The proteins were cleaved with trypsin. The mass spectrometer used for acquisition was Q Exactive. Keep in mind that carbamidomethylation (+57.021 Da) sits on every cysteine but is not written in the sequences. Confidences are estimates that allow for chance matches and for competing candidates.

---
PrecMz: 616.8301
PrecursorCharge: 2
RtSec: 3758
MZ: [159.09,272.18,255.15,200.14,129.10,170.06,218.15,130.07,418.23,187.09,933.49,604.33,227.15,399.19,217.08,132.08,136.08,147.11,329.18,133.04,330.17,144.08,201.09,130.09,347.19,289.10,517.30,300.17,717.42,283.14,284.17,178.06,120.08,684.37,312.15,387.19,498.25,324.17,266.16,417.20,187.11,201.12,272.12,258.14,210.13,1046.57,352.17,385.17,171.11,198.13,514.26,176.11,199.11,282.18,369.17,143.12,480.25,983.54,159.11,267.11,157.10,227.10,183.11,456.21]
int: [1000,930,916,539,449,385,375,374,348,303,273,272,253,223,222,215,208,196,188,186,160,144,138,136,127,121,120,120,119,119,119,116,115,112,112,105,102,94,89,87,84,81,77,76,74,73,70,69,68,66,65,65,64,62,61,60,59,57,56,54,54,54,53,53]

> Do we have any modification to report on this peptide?
No.

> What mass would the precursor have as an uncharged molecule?
1231.646 Da; that is (m/z − 1.00728) times 2.

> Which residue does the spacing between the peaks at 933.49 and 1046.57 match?
For a gap of 113.08, the match is leucine or isoleucine (L/I), with residue mass 113.08.

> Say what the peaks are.
mz,ion
129.10,y1-H2O
130.09,y1-NH3
147.11,y1
159.09,Imm-W
201.12,y2-NH3
218.15,y2
258.14,int SVA
272.12,int AEA
272.18,a2
300.17,b2
329.18,y3-H2O
330.17,y3-NH3
347.19,y3
387.19,int SVAE
417.20,int SEIS
418.23,y4
517.30,y5
604.33,y6
717.42,y7
933.49,y9
1046.57,y10

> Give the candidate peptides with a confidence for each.
WLSEISVAEAK
Probability: 99%

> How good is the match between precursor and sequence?
The computed m/z is 616.8297; the error is therefore +0.6 ppm.

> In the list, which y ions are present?
y1, y2, y3, y4, y5, y6, y7, y9 and y10.